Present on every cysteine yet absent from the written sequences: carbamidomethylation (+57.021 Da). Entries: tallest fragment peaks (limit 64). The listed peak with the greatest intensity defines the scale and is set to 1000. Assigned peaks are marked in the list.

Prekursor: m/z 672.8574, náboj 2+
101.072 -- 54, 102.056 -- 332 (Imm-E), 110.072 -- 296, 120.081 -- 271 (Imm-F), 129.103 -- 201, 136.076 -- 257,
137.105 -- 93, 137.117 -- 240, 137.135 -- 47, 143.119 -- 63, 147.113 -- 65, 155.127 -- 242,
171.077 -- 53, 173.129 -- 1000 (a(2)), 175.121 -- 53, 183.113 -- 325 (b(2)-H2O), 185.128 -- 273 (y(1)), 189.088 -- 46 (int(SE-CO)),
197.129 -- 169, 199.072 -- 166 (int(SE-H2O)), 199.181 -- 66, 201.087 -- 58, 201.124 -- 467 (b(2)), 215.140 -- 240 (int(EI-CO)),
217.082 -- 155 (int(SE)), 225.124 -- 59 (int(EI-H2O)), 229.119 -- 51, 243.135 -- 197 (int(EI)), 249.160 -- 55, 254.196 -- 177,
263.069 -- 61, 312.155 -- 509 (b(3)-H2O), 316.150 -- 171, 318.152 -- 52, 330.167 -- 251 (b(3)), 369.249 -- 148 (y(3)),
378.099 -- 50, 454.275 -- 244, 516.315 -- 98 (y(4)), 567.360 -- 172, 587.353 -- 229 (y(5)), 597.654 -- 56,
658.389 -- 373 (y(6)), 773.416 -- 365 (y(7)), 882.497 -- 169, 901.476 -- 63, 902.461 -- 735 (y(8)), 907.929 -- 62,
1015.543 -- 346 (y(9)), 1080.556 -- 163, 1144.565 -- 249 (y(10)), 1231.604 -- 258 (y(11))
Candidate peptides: {"ISEIEDAAFLAR(+10)": 0.99}
Formula: C53[13C]6H95N11[15N]4O20
Error: +3.1 ppm
Intensity explained: 67%
Observed mass: 1343.700 Da
Order taken from the database: L10-A11

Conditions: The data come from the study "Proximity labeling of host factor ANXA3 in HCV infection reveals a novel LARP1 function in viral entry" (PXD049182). The sample: organism: Homo sapiens; hepatitis C virus; strain: Huh7.5; material: cell lysate streptavidin pull-down; extract: biotinylated proteins, streptavidin enrichment, in-gel trypsin digest. Cleaved with trypsin. Fragmentation was carried out by HCD, with Q Exactive as the instrument.